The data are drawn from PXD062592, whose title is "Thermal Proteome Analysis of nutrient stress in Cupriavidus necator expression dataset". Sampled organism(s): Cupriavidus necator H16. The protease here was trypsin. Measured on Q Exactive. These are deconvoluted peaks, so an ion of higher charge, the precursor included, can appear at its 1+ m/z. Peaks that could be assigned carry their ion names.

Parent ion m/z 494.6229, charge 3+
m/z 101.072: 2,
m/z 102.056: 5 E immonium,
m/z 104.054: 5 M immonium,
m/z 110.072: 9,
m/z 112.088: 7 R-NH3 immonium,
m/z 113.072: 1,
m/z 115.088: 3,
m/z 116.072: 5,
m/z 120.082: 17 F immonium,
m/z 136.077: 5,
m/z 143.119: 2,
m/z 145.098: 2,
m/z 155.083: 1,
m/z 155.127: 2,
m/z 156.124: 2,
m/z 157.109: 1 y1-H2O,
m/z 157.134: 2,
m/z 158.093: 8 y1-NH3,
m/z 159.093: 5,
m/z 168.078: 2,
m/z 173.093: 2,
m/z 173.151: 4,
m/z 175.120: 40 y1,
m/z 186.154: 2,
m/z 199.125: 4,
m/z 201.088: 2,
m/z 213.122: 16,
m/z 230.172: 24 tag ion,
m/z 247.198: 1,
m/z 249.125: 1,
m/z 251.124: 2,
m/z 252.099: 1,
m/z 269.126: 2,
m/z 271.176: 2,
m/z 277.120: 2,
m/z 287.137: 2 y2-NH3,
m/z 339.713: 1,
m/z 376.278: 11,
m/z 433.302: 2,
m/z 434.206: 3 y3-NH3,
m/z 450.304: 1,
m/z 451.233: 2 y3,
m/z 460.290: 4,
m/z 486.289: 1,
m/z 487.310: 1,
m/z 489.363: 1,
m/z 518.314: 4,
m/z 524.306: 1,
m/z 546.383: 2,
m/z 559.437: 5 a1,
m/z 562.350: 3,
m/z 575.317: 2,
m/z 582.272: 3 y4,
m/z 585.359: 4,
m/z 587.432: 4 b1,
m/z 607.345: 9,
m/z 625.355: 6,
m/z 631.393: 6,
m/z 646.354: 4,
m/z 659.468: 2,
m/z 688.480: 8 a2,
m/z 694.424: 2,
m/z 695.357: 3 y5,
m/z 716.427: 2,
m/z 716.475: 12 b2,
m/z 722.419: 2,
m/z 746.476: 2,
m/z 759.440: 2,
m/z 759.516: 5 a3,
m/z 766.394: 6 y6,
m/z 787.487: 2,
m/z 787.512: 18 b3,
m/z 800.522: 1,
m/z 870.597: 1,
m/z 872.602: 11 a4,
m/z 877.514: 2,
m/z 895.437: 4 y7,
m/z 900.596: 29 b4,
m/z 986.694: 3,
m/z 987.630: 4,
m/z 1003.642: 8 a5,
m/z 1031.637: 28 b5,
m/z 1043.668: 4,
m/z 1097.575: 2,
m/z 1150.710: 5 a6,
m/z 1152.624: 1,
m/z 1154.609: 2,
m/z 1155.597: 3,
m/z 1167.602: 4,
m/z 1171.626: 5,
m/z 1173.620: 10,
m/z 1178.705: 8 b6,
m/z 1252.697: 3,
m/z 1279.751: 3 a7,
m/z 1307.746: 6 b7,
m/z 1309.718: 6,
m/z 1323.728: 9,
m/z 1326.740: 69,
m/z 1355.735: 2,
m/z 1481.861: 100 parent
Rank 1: [+229.1629]-K[+229.1629]EALMFER - secure
Modifications: a TMT 6/10/11-plex tag on the N-terminus and a TMT 6/10/11-plex tag on K1
Elemental formula: C61[13C]8H114N14[15N]2O17S
Error: -0.6 ppm
Intensity explained: 56%
Protein's organism: Cupriavidus necator
Precursor neutral mass: 1480.847 Da
Order not shown by the fragments: none